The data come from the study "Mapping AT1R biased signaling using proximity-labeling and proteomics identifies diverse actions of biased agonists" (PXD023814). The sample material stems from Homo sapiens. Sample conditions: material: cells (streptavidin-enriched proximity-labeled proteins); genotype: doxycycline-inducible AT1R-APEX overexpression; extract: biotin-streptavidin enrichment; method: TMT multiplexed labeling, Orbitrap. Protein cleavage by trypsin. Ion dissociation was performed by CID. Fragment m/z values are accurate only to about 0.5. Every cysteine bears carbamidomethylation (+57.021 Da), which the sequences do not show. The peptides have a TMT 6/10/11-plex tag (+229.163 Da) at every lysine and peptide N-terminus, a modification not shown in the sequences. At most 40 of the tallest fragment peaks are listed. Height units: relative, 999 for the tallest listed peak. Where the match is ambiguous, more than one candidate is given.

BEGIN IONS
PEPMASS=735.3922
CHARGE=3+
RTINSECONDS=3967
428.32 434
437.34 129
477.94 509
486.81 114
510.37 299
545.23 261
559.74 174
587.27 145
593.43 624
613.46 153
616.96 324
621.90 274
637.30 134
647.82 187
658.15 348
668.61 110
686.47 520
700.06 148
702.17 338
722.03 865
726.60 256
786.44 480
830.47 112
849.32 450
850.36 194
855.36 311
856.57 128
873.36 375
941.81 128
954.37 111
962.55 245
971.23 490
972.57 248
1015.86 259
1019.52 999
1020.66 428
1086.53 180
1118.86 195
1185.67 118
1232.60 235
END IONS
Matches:
1) LSDLQSVNVGLFDQHFR	0.99
Mods: only the fixed ones
Mass error: -1.9 ppm
Explained intensity: 59%
Backbone bonds with an ion: 12 of 16
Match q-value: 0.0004
Source protein: Nischarin (NISCH, Q9Y2I1)
Neutral mass: 2203.155 Da
Ions assigned: b6^2+ 437.34, b7^2+ 486.81, y8^2+ 510.37, b3 545.23, y9^2+ 559.74, y4 587.27, b9^2+ 593.43, y10^2+ 616.96, b10^2+ 621.90, y5 702.17, b5 786.44, y14^2+ 830.47, y6 849.32, y6 13C 850.36, b14^2+ or b6 873.36, b15^2+ 941.81, y7 962.55, b7 972.57, b16^2+ 1015.86, y8 1019.52, y8 13C 1020.66, b8 1086.53, b9 1185.67, y10 1232.60